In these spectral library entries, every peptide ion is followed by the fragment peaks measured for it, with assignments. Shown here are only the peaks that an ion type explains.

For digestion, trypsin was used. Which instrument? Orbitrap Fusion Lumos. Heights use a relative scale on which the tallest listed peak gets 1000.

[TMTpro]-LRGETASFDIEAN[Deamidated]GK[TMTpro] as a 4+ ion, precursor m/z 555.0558
- MZ 120.081 INT 21 [imm F]
- MZ 226.163 INT 20 [y1++]
- MZ 254.675 INT 20 [y2++]
- MZ 263.102 INT 12 [internal FD]
- MZ 305.214 INT 36 [cleaved tag]
- MZ 312.188 INT 63 [y3++]
- MZ 347.706 INT 25 [y4++]
- MZ 451.320 INT 140 [y1+]
- MZ 466.778 INT 19 [b6++]
- MZ 501.288 INT 36 [b7-H2O++]
- MZ 508.341 INT 158 [y2+]
- MZ 510.294 INT 91 [b7++]
- MZ 583.829 INT 58 [b8++]
- MZ 623.368 INT 200 [y3+]
- MZ 641.341 INT 1000 [b9++]
- MZ 694.406 INT 88 [y4+]
- MZ 697.884 INT 106 [b10++]
- MZ 762.404 INT 78 [b11++]
- MZ 805.440 INT 12 [y5-H2O+]
- MZ 1019.580 INT 10 [b7+]
- MZ 1281.677 INT 52 [b9+]
Confidence in the match: near certain